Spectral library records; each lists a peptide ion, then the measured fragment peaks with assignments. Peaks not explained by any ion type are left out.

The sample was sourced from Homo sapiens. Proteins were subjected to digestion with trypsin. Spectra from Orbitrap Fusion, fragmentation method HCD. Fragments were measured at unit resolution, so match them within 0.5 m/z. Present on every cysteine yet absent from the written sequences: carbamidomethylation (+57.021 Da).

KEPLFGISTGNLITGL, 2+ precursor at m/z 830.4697
mz:120.17 relInt:17 ion:imm(F); mz:132.14 relInt:19 ion:y_1; mz:189.22 relInt:30 ion:y_2; mz:240.19 relInt:25 ion:b_2-H2O; mz:258.11 relInt:16 ion:b_2; mz:272.25 relInt:10 ion:y_3-H2O; mz:290.28 relInt:45 ion:y_3; mz:468.38 relInt:19 ion:b_4
mz:572.97 relInt:23 ion:b_11++; mz:615.43 relInt:38 ion:b_5; mz:616.25 relInt:10 ion:b_5 isotope; mz:629.54 relInt:32 ion:b_12++; mz:672.41 relInt:16 ion:b_6; mz:736.58 relInt:10 ion:b_14++; mz:757.59 relInt:9 ion:a_7; mz:768.43 relInt:9 ion:b_7-NH3
mz:785.55 relInt:44 ion:b_7; mz:786.53 relInt:14 ion:b_7 isotope; mz:872.58 relInt:14 ion:b_8; mz:973.60 relInt:13 ion:b_9; mz:1030.60 relInt:19 ion:b_10; mz:1127.55 relInt:11 ion:b_11-NH3; mz:1144.63 relInt:100 ion:b_11; mz:1145.59 relInt:48 ion:b_11 isotope
mz:1229.70 relInt:18 ion:a_12; mz:1239.67 relInt:9 ion:b_12-H2O; mz:1240.64 relInt:16 ion:b_12-NH3; mz:1257.71 relInt:96 ion:b_12; mz:1258.68 relInt:44 ion:b_12 isotope; mz:1370.79 relInt:33 ion:b_13; mz:1371.83 relInt:18 ion:b_13 isotope
Assignment confidence: confident